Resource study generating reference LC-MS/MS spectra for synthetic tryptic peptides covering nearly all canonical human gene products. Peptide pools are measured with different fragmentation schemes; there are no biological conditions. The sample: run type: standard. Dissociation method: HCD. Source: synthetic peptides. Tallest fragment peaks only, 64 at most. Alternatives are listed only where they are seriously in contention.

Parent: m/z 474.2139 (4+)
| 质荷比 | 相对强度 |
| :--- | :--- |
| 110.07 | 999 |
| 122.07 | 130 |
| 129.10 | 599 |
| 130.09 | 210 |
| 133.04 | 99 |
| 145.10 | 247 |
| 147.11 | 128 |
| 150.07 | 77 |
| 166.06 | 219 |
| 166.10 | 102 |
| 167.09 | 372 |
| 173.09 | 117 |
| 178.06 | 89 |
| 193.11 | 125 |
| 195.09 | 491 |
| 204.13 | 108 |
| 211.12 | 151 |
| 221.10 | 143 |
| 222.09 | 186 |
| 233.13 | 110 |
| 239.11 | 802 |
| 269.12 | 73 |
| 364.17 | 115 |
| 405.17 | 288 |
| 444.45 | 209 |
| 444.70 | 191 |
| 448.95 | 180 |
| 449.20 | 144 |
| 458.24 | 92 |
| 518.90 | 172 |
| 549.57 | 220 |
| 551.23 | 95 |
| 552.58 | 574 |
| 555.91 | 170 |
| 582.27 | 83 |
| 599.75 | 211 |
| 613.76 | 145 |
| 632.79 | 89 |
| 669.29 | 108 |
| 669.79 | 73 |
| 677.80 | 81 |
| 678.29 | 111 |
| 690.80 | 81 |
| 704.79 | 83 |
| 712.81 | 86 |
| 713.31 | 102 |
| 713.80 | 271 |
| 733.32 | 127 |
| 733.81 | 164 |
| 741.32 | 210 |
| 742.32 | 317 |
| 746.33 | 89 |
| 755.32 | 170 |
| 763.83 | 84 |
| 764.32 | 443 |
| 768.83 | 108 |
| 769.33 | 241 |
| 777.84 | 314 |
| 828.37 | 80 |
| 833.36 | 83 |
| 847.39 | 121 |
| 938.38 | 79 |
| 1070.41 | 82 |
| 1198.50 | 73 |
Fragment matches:
147.11,y1 +K
204.13,y2 +G
364.17,y3 +C(cam)
405.17,y6^2 +C(cam)RE
938.38,y7 +E
551.23,y8^2 +Y
1198.50,y9 +P
599.75,y9^2
677.80,y10^2 +R
742.32,y11^2 +E
777.84,y12^2 +A
518.90,y12^3
828.37,y13^2 +T
552.58,y13^3
448.95,y14^4 +H
239.11,b2 +TH
129.10,y1-18
130.09,y1-17
669.29,y10-17^2
733.32,y11-18^2
733.81,y11-17^2
768.83,y12-18^2
769.33,y12-17^2
221.10,b2-18
211.12,a2
145.10,int TA-28
173.09,int TA
458.24,int TAER
110.07,immonium H
133.04,immonium C(cam)
449.20,y14^4 isotope
Ranking:
* THTAERPYEC(cam)REC(cam)GK: near certain
Elemental formula: C76H120N26O27S2; Bonds covered: 12 of 14; Observed mass: 1892.826 Da; Order taken from the database: C10-E12